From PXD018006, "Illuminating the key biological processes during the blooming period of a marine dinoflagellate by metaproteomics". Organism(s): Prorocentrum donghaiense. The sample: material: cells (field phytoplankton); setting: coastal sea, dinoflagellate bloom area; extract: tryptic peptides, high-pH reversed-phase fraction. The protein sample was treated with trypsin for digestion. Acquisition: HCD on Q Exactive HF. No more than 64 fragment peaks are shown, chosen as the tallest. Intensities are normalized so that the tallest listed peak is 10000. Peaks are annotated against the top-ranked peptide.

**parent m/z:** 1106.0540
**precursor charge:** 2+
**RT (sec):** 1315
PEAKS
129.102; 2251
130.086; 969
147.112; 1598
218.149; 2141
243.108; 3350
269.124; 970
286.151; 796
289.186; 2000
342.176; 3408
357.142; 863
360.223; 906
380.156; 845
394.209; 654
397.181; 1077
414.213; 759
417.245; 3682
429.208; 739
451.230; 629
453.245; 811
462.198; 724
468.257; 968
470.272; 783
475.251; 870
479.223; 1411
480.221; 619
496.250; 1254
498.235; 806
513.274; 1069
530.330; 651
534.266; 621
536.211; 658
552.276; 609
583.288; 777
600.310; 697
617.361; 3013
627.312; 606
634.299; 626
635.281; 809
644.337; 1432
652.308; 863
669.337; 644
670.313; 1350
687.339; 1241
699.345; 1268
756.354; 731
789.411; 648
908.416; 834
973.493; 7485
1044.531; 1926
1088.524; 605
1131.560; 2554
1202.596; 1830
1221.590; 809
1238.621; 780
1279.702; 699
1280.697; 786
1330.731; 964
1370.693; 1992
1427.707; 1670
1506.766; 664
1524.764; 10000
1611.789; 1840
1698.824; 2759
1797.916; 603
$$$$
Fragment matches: [(1524.764, "y18"), (973.493, "y11"), (417.245, "y5"), (342.176, "internal-NQV"), (243.108, "internal-NQ"), (617.361, "y7"), (1698.824, "y20"), (1131.560, "y13"), (129.102, "y1-H2O"), (218.149, "y2"), (289.186, "y3"), (1370.693, "y16"), (1044.531, "y12"), (1611.789, "y19"), (1202.596, "y14"), (1427.707, "y17"), (147.112, "y1"), (670.313, "b6-NH3"), (496.250, "b4-NH3"), (687.339, "b6"), (397.181, "b3-NH3"), (513.274, "b4"), (269.124, "b2-NH3"), (130.086, "y1-NH3"), (360.223, "y4"), (357.142, "internal-PSGD"), (1221.590, "b13-NH3"), (286.151, "b2"), (1238.621, "b13"), (583.288, "b5-NH3"), (414.213, "b3"), (429.208, "internal-NQVS"), (600.310, "b5"), (1506.766, "y18-H2O"), (394.209, "internal-PGPAA"), (530.330, "y6"), (789.411, "y9"), (669.337, "b6-H2O")]
Rank 1: [+43.0058]-KNQVSSPGPAASAPSGDSIGAAAK
Reliability: leaning
Close rivals: K[+43.0058]NQVSSPGPAASAPSGDSIGAAAK - doubtful
The site of the modification is ambiguous.
Protein match: Peridinin-chlorophyll a-binding protein (PCP, A0A2U8YM09); Observed mass: 2210.093 Da